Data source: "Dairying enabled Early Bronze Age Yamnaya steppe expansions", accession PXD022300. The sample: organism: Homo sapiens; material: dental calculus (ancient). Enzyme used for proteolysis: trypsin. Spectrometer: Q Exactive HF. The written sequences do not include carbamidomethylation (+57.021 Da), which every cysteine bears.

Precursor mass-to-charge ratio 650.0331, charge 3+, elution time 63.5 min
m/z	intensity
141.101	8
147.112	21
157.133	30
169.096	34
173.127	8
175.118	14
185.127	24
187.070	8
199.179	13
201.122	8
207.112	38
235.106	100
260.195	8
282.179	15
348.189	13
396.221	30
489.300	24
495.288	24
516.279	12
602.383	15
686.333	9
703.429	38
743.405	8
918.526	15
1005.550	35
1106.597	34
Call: YAIPAINVTSSQTLSAALK
Estimated probability: 99%
Other contenders: none close
Elemental formula: C87H146N22O28 | Calculated monoisotopic mass: 1947.0677 Da | Backbone bonds with an ion: 12 of 18 | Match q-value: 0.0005
Fragment annotation:
141.101	8	int PA-CO
147.112	21	y1
157.133	30	int AI-CO
169.096	34	int PA
173.127	8	int VT-CO
175.118	14	?
185.127	24	int AI
187.070	8	?
199.179	13	?
201.122	8	int VT
207.112	38	a2
235.106	100	b2
260.195	8	y2
282.179	15	int AIP
348.189	13	b3
396.221	30	int PAIN
489.300	24	y5
495.288	24	int PAINV
516.279	12	b5
602.383	15	y6
686.333	9	?
703.429	38	y7
743.405	8	b7
918.526	15	y9
1005.550	35	y10
1106.597	34	y11